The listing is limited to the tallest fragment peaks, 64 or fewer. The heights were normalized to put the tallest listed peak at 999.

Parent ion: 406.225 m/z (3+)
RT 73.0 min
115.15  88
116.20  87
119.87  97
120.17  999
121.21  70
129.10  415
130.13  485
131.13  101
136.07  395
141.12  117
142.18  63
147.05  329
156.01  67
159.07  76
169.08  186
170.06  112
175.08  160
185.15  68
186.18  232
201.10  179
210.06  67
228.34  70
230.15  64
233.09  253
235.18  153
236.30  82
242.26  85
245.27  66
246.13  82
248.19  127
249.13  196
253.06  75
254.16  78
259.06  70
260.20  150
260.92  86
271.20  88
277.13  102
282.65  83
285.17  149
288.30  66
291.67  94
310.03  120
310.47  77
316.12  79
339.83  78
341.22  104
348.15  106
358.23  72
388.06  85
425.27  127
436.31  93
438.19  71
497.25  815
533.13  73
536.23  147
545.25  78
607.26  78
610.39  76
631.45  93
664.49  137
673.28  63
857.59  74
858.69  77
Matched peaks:
* 147.05 = y1
* 260.20 = y2
* 536.23 = y4
* 607.26 = y5
* 129.10 = b2
* 285.17 = b3
* 497.25 = b5
* 249.13 = b5²⁺
* 610.39 = b6
* 341.22 = b7²⁺
* 130.13 = y1-NH3
* 242.26 = y2-H2O
* 120.17 = immonium F
Suggested sequence: GARPDIAEFIK 0.99
Formula: C55H89N15O16
Calculated mass: 1215.6612 Da
Protein match: Uncharacterized protein (AB1Y20_012243, A0AB34IP83)
Organism: Prymnesium parvum
Observed mass: 1215.653 Da

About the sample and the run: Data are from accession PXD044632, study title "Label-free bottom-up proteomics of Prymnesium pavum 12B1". Sample species: Prymnesium parvum. Conditions of this sample: strain: 12B1; material: lyophilized cell pellet; extract: tryptic peptides (urea/SDS lysate). Proteins were proteolysed with trypsin. Measured on Orbitrap Fusion (HCD). Fragment m/z values are accurate only to about 0.5.